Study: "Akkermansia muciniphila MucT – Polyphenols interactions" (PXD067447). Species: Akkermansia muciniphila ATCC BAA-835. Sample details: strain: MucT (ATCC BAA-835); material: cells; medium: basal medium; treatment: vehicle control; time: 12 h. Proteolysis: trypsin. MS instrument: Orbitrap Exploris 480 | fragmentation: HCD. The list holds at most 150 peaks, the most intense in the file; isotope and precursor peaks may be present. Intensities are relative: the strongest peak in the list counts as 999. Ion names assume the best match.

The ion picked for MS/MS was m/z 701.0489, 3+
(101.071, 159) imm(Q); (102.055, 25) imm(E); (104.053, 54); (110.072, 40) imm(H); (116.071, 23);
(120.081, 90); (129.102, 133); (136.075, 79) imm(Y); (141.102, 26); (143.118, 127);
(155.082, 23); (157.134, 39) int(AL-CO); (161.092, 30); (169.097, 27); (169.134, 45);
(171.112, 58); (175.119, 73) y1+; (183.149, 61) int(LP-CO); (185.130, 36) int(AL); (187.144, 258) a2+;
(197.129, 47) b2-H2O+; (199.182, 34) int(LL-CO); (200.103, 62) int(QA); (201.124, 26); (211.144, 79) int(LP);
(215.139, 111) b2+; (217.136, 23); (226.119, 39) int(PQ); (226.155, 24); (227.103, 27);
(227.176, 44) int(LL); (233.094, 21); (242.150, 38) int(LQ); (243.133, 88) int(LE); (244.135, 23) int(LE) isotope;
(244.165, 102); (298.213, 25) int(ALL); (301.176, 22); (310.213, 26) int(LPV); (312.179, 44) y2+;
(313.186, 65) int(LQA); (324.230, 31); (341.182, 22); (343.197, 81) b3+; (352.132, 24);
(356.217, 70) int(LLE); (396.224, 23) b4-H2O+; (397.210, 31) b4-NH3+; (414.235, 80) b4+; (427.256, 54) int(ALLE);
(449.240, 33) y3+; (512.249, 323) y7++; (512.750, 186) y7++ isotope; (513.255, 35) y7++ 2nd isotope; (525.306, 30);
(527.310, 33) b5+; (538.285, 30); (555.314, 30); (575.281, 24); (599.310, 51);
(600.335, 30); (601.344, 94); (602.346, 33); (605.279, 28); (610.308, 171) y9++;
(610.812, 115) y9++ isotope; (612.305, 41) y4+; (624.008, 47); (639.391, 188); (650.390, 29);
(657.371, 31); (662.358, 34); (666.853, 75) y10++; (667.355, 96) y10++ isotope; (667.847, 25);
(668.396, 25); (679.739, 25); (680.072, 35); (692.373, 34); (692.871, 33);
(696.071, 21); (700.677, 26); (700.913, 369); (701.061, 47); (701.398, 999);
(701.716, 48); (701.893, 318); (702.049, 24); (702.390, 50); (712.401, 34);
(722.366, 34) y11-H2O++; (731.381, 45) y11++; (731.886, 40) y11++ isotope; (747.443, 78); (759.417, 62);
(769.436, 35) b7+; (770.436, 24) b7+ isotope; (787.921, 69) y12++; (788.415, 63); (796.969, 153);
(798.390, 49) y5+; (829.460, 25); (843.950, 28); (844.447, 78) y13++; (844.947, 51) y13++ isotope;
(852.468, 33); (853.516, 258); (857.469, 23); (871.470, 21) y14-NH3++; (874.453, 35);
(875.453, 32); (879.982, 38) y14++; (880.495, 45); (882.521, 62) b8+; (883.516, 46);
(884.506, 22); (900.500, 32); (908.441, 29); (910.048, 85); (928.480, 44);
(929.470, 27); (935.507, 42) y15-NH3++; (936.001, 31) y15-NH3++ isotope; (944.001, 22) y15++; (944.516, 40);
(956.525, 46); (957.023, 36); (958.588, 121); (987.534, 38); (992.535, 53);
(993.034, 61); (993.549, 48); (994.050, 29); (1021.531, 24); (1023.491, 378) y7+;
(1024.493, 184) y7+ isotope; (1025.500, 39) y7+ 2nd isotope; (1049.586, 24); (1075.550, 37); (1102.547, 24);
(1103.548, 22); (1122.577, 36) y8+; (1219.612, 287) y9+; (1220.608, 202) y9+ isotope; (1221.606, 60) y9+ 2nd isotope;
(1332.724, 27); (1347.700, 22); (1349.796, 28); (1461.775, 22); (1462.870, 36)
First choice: TLQALLELPVPQWYHHR (prob. 99%)
Molecular formula: C99H149N27O24
Calculated monoisotopic mass: 2100.1269 Da
Mass error: -1.0 ppm
Bonds covered: 14 of 16
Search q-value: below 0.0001
Source protein: Glutamyl-tRNA synthetase class Ic (Amuc_1491, B2UL40)
Stretches of unproven order: T1-L2, P11-Q12